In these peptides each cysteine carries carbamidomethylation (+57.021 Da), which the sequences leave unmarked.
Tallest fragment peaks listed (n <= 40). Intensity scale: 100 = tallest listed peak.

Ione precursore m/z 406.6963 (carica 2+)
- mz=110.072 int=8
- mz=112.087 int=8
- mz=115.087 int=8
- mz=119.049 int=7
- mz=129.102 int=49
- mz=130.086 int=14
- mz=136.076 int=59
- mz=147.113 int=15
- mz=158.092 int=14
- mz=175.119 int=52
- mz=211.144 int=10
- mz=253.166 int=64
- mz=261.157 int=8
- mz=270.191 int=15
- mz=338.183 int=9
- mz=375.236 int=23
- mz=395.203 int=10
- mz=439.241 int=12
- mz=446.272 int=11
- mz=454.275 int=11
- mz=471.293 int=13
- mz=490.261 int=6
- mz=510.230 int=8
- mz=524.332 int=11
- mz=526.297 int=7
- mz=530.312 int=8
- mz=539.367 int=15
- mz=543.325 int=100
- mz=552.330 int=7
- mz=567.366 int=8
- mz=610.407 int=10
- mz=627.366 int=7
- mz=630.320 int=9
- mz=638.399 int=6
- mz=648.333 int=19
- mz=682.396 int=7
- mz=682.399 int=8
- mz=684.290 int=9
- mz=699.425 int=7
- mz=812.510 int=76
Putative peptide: KSSGDYR, 0.85; else other, 0.15
Calculated monoisotopic mass: 811.3824 Da
Precursor error: -5.4 ppm
Bond coverage: 4 of 6
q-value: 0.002
Source protein: Calpain-7 (Capn7, Q9R1S8)
Protein positions: 760-766
Order not fixed by the main ion series: G4-D5
Fragment matches: 136.076 Imm-Y, 175.119 y1, 158.092 y1-17, 684.290 y6, 338.183 y2, 112.087 Imm-R-17, 510.230 y4

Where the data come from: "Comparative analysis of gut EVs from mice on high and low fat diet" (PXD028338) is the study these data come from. Taxonomy: Mus musculus. Sample details: material: small intestine-derived extracellular vesicles; treatment: high-fat diet; extract: ultracentrifugation and sucrose cushion EV pellet. Proteolysis: trypsin. The peptides were measured on Q Exactive HF.